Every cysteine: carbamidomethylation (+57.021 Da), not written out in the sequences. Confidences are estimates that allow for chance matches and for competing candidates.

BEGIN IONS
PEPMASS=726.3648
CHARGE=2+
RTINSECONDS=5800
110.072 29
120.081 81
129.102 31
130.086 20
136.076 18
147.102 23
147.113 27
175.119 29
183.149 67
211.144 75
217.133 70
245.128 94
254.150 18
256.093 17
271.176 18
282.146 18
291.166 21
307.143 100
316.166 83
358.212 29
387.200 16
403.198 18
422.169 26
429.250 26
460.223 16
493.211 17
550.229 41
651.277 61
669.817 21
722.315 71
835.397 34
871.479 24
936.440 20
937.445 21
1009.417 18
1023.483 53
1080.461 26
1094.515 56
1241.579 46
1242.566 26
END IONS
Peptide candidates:
#1 LPFASTLATGADCK (prob. 99%)
Modifications: only the fixed ones
Monoisotopic mass: 1450.7126 Da
Mass error: +1.7 ppm
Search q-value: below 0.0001
Residues whose order the peaks leave open: none
Explained peaks:
- 307.143: y2
- 245.128: int. PF
- 316.166: int. PFA
- 120.081: imm. F
- 211.144: b2
- 722.315: y7
- 217.133: int. PF-CO
- 183.149: a2
- 651.277: y6
- 1094.515: y11
- 1023.483: y10
- 1241.579: y12
- 550.229: y5
- 835.397: y8
- 129.102: y1-H2O
- 358.212: b3
- 147.113: y1
- 429.250: b4
- 422.169: y3
- 937.445: y9+i
- 669.817: y13^2
- 936.440: y9
- 130.086: y1-NH3
- 403.198: int. PFAS
- 493.211: y4

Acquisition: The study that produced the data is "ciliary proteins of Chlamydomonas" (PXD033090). Species sampled: Chlamydomonas reinhardtii. Sample details: strain: 21gr (CC-1690, mt+); genotype: wild type; material: cilia. Proteins were subjected to digestion with trypsin. MS/MS on Q Exactive HF, fragmentation by HCD.